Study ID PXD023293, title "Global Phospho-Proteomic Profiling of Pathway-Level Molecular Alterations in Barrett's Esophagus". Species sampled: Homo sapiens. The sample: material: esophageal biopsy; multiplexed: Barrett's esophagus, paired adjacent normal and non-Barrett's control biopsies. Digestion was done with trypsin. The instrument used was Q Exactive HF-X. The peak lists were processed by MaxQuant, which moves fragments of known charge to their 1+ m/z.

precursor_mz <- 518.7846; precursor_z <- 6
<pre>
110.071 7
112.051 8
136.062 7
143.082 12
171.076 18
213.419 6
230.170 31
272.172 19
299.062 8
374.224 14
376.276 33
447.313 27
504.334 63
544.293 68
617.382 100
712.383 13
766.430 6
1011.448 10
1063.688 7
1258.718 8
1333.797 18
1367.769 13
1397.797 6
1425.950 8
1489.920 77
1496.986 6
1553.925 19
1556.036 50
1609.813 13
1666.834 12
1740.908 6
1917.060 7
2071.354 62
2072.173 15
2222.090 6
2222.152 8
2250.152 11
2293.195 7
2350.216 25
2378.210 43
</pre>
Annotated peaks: 143.082: int P[Oxidation]G-CO; 171.076: int P[Oxidation]G; 230.170: cleaved tag; 374.224: b2; 376.276: y1; 447.313: y2; 504.334: y3; 544.293: b4; 617.382: y4; 712.383: b6; 1367.769: b11; 1740.908: y16; 2222.152: a20; 2250.152: b20; 2350.216: a22; 2378.210: b22
Ranked matches:
- [TMT6plex]-GSP[Oxidation]GPAGPK[TMT6plex]GSP[Oxidation]GEAGRP[Oxidation]GEAGLP[Oxidation]GAK[TMT6plex] 40%
Observed mass: 3106.664 Da